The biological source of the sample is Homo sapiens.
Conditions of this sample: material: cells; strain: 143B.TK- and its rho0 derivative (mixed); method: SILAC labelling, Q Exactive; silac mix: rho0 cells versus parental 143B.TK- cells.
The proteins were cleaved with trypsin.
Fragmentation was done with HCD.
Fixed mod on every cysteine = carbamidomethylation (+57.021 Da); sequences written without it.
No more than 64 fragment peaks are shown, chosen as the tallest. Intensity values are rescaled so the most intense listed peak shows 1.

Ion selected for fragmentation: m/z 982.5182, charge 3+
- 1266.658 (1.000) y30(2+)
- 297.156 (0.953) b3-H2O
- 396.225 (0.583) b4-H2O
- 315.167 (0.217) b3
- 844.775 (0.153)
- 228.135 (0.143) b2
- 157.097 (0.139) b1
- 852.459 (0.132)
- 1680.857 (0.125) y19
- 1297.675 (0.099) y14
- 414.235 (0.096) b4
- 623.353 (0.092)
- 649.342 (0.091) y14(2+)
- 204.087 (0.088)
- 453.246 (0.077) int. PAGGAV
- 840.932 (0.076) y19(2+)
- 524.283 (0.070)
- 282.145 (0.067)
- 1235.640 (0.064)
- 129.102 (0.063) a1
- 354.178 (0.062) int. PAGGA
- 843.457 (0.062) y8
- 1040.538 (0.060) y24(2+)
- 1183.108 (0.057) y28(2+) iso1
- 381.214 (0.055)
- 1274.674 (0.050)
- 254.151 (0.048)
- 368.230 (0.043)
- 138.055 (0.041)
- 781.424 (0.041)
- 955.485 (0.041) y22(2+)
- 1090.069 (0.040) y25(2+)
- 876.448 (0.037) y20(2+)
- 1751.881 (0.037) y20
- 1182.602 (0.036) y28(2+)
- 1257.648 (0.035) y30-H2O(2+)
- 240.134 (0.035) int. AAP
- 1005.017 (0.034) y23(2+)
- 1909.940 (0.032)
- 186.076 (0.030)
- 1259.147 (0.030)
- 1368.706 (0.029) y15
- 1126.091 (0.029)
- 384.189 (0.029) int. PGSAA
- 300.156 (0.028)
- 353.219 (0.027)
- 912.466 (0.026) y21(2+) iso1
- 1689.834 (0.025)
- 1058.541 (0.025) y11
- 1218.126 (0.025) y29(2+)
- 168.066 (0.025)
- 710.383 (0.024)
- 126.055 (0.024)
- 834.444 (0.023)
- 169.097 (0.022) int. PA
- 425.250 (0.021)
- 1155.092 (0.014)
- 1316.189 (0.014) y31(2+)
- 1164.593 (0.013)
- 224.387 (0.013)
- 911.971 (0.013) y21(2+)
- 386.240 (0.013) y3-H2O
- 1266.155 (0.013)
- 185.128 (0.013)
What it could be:
1. [Carbamyl]-LASVPAGGAVAVSAAPGSAAPAAGSAPAAAEEKK	99%
PTMs: carbamylation on the N-terminus
Molecular formula: C126H209N37O44
Calculated monoisotopic mass: 2944.5254 Da
Mass error: +2.5 ppm
Bond coverage: 17 of 33
Source protein: Large ribosomal subunit protein P2 (RPLP2, P05387)
Precursor neutral mass: 2944.533 Da
Residues whose order the peaks leave open: G7-A9, P16-A19, P21-A23, G24-A26, P27-K34